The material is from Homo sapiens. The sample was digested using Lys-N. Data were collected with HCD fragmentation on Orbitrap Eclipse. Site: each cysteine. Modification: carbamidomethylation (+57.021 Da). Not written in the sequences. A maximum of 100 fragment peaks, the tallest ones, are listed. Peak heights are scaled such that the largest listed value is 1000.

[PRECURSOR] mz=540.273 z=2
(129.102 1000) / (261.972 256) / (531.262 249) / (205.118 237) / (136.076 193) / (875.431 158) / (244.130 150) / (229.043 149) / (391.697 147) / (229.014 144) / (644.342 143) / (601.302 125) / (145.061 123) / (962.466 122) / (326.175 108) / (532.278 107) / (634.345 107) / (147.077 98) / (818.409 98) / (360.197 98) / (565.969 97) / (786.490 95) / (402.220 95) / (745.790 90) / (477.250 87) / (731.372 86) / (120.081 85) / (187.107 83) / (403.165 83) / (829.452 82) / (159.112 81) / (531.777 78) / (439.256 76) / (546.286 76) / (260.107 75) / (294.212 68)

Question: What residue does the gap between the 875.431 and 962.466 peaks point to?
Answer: The distance between the peaks is 87.035, which fits the residue mass of serine (S), 87.032.

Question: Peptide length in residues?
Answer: Length: 10 residues.

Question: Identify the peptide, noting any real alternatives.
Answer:
#1 KCIELSSGSV 99%

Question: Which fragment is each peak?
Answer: [(531.262, "b4+"), (205.118, "y2+"), (875.431, "b8+"), (244.130, "y3-H2O+"), (644.342, "b5+"), (962.466, "b9+"), (818.409, "b7+"), (402.220, "b3+"), (731.372, "b6+"), (187.107, "y2-H2O+"), (403.165, "int. CIE")]

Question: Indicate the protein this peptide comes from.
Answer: Sodium/potassium-transporting ATPase subunit alpha-3 (ATP1A3, P13637), residues 448 to 457.

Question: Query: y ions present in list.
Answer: y2.